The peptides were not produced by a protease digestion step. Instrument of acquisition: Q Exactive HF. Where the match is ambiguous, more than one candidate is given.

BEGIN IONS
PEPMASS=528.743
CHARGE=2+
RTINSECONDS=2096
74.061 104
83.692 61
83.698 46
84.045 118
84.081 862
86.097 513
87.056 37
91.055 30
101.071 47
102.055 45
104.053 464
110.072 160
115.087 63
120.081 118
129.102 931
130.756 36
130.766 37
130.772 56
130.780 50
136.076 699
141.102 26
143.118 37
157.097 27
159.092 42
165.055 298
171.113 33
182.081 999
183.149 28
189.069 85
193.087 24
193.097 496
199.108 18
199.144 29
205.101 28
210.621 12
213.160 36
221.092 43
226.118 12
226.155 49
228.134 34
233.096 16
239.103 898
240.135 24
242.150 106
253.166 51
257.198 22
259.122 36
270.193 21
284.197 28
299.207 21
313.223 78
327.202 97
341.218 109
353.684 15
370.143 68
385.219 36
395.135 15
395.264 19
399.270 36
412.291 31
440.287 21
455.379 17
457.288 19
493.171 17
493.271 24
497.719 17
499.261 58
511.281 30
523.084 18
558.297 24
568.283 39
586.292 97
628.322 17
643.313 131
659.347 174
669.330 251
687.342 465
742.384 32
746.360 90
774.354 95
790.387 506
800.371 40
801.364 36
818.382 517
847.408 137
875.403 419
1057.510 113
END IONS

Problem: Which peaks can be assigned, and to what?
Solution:
74.061	immonium T
86.097	immonium L/I
87.056	immonium N
104.053	immonium M
136.076	immonium Y
182.081	y1+
189.069	MG internal
205.101	TM-CO internal
221.092	y2-H2O+
233.096	TM internal
239.103	y2+
253.166	b2-NH3+
270.193	b2+
370.143	y3+
385.219	b3+
499.261	b4+
558.297	a5+
568.283	b5-H2O+
586.292	b5+
659.347	a6+
669.330	b6-H2O+
687.342	b6+
790.387	a7+
800.371	b7-H2O+
818.382	b7+
847.408	a8+
875.403	b8+

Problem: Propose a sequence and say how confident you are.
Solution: LRDNSTMGY
Confidence in the match: secure, 99%

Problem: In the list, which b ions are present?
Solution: b2, b3, b4, b5, b6, b7 and b8.

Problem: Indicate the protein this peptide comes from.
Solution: Heat shock protein HSP 90-alpha (HSP90AA1, P07900), residues 619 to 627; the same sequence is also encoded elsewhere (other genes: 2).

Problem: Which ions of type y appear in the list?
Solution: y1, y2 and y3.